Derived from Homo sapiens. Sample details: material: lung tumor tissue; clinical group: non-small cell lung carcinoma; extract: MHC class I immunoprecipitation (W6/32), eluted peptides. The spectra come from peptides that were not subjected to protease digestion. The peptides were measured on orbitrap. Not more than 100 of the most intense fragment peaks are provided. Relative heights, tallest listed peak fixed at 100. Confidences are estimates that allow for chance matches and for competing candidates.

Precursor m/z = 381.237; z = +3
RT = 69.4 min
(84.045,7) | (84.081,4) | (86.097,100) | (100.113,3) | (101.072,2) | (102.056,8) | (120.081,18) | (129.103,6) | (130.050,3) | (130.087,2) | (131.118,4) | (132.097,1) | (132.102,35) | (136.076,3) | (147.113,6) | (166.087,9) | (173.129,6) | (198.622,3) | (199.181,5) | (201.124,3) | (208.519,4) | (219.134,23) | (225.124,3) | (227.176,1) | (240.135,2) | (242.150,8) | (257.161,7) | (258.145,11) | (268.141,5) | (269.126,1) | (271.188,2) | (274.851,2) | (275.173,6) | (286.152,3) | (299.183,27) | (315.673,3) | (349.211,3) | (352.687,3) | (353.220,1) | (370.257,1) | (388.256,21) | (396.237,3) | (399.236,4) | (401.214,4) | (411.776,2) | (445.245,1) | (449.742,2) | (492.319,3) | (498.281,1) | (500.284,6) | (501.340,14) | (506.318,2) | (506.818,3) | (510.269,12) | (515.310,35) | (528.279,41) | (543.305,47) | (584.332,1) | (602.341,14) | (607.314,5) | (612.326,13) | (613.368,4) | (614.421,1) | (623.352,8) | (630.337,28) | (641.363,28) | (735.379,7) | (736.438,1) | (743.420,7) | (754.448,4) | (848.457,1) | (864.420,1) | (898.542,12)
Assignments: 147.11 y1; 275.17 y2; 388.26 y3; 501.34 y4; 614.42 y5; 286.15 b2; 399.24 b3; 528.28 b4; 641.36 b5; 754.45 b6; 129.10 y1-H2O; 130.09 y1-NH3; 257.16 y2-H2O; 258.15 y2-NH3; 268.14 b2-H2O; 269.13 b2-NH3; 510.27 b4-H2O; 623.35 b5-H2O; 736.44 b6-H2O; 102.06 a1; 500.28 a4; 613.37 a5; 199.18 int. LL-CO; 227.18 int. LL; 242.15 int. LQ; 84.05 imm. E-H2O; 84.08 imm. K-NH3; 86.10 imm. L/I; 101.07 imm. Q
Candidates: {"ERLELLLQK": 0.99}
Molecular formula: C51H92N14O15 | Monoisotopic mass: 1140.6867 Da | Intensity explained: 48% | Cleavages seen: 7 of 8 | Observed mass: 1140.689 Da | Order taken from the database: E1-R2